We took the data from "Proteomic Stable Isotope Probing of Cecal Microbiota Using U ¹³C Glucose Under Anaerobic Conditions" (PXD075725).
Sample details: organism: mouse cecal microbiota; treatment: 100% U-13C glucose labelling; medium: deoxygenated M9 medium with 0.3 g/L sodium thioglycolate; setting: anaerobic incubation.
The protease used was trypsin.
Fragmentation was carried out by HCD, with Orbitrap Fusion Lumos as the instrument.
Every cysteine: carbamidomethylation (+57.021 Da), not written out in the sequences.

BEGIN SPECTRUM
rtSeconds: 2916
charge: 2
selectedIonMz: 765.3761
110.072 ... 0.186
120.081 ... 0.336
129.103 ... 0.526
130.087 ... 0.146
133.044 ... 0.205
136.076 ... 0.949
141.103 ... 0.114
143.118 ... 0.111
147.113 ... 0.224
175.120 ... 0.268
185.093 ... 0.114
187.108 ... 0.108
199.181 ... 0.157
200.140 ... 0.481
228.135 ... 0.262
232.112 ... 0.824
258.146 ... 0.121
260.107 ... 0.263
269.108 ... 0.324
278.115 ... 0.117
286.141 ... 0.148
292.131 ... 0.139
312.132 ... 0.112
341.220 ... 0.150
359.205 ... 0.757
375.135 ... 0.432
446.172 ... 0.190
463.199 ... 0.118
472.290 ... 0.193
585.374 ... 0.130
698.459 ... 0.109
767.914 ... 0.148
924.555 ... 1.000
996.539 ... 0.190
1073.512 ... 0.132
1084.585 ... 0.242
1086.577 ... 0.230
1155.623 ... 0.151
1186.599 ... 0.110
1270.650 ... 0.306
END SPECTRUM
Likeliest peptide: CVDACPELLIPSR (confidence 99%)
Modified residues: only the fixed ones; Molecular formula: C64H108N18O21S2; Monoisotopic mass: 1528.7378 Da; Precursor mass error: -0.1 ppm; Intensity explained: 51%; Bond coverage: 9 of 12; Precursor neutral mass: 1528.738 Da; Order not fixed by the main ion series: C1-V2, P6-E7, P11-S12
Peak assignments:
y8+ 924.555
a2+ 232.112
y3+ 359.205
b3+ 375.135
y11+ 1270.650
y1+ 175.120
b2+ 260.107
y9+ 1084.585
a1+ 133.044
y4+ 472.290
b4+ 446.172
y10+ 1155.623
y6-NH3++ 341.220
internal VDA 286.141
y5+ 585.374
internal PS 185.093
y6+ 698.459